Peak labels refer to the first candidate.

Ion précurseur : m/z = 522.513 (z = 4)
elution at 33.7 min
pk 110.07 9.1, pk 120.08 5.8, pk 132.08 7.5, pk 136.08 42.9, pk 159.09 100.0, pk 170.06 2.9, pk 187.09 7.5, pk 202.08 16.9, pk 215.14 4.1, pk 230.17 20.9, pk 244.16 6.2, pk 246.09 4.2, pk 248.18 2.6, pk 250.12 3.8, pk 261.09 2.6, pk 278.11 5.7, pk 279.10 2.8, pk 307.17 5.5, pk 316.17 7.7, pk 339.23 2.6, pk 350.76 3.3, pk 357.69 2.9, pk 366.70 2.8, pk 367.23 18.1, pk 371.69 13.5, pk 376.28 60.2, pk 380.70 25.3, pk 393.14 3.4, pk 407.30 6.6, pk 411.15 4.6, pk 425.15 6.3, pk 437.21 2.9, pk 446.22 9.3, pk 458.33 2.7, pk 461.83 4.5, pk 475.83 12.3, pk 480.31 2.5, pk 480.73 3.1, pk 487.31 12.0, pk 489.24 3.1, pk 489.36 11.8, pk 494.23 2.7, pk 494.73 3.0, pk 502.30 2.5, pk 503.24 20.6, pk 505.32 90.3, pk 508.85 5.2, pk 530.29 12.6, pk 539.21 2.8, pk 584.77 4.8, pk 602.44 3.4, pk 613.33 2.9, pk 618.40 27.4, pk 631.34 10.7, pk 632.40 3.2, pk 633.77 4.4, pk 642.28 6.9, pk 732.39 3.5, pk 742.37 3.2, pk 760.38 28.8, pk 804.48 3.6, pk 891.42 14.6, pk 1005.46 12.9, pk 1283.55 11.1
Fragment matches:
ion	m/z
y1	376.28
y2	505.32
y3	618.40
y4	804.48
b1	367.23
b2	530.29
b3	631.34
b3^2+	316.17
b4	760.38
b4^2+	380.70
b5	891.42
b5^2+	446.22
b6	1005.46
b6^2+	503.24
b7^2+	584.77
b8	1283.55
b8^2+	642.28
y2-18	487.31
y2-18^2+	244.16
b3-18	613.33
b3-18^2+	307.17
b4-18	742.37
b4-18^2+	371.69
b5-18^2+	437.21
b6-18^2+	494.23
b6-17^2+	494.73
b8-17^2+	633.77
a1	339.23
a2	502.30
a4	732.39
int MN	246.09
int NY-28	250.12
int EM	261.09
int NY	278.11
int YD	279.10
int NYD	393.14
Imm-H	110.07
Imm-Y	136.08
Imm-W	159.09
cleaved tag	230.17
Assignment: [TMT6plex]-HYTEMNYDWLEK[TMT6plex], probability 0.99
PTMs: a TMT 6/10/11-plex tag on the N-terminus and a TMT 6/10/11-plex tag on K12
Backbone bonds with an ion: 11 of 11
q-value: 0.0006
Observed mass: 2086.023 Da
Residues the ladder does not order: none

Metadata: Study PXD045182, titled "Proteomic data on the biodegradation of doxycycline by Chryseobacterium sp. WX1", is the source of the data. Organism(s): Chryseobacterium sp. P567. Digestion of the proteins employed trypsin. Run on Orbitrap Exploris 480, fragmented with HCD.